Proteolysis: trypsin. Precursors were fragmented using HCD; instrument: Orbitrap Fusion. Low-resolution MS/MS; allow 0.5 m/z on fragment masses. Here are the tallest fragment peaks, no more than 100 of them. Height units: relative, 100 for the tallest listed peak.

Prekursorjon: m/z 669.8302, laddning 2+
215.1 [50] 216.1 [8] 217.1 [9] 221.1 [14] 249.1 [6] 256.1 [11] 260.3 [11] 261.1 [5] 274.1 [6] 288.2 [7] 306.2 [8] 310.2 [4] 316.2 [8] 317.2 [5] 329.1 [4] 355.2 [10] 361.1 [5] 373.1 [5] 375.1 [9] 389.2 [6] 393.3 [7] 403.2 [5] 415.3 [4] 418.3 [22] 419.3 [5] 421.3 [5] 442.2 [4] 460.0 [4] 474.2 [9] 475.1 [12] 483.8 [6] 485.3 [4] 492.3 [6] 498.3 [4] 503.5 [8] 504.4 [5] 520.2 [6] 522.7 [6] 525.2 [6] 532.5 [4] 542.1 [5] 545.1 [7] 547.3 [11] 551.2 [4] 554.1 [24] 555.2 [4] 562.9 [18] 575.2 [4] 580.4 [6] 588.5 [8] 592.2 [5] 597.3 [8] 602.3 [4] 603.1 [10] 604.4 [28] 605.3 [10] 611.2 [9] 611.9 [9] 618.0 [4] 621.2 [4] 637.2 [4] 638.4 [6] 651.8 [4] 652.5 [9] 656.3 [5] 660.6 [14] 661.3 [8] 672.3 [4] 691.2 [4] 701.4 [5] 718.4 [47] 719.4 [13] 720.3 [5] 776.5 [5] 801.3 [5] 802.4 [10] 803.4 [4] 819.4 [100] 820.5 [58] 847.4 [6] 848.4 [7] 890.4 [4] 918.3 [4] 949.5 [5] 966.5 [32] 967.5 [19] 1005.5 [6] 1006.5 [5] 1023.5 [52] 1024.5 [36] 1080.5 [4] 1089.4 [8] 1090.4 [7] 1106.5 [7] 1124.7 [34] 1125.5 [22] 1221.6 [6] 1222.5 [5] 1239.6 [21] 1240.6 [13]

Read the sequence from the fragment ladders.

The precursor, m/z 669.8302 with charge state 2+, has neutral mass 1337.646 Da.

y series | from C-terminus | start H2O + H+ (19.018):
y2 260.3: +241.3 = a gap that may be K/Q + L/I (this step gives no order)
y4 418.3: +158.0 = a gap that may be A + S, or G + T (this step gives no order)
y5 547.3: +129.0 = E
y6 604.4: +57.1 = G
y7 718.4: +114.0 = N
y8 819.4: +101.0 = T
y9 966.5: +147.1 = F
y10 1023.5: +57.0 = G
y11 1124.7: +101.2 = T
y12 1239.6: +114.9 = D
The last y ion falls 99.1 short of MH+, which corresponds to V

b ladder, starting at 1.007 for a proton, read from the N-terminus:
b2 215.1: +214.1 = a gap that may be D + V, or L/I + T (this step gives no order)
b3 316.2: +101.1 = T
b4 373.1: +56.9 = G
b5 520.2: +147.1 = F
b6 621.2: +101.0 = T

That gives VDTGFTNGE<158.0><241.3>; these steps do not settle the rest.

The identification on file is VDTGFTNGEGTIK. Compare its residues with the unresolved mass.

158.0 = GT (calculated 158.069)
241.3 = IK (calculated 241.179)
Its calculated mass is 1337.646 Da, and the precursor gives 1337.646.

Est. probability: 99%
Ion assignments: 260.3 [y2], 418.3 [y4], 547.3 [y5], 604.4 [y6], 718.4 [y7], 819.4 [y8], 966.5 [y9], 1023.5 [y10], 1124.7 [y11], 562.9 [y11++], 1239.6 [y12], 215.1 [b2], 316.2 [b3], 373.1 [b4], 520.2 [b5], 621.2 [b6], 701.4 [y7-NH3], 801.3 [y8-H2O], 802.4 [y8-NH3], 949.5 [y9-NH3], 1005.5 [y10-H2O], 1106.5 [y11-H2O], 1221.6 [y12-H2O], 355.2 [b4-H2O], 288.2 [a3], 492.3 [a5], 419.3 [y4 iso1], 605.3 [y6 iso1], 719.4 [y7 iso1], 803.4 [y8-NH3 iso1], 820.5 [y8 iso1], 967.5 [y9 iso1], 1024.5 [y10 iso1], 1125.5 [y11 iso1], 1240.6 [y12 iso1]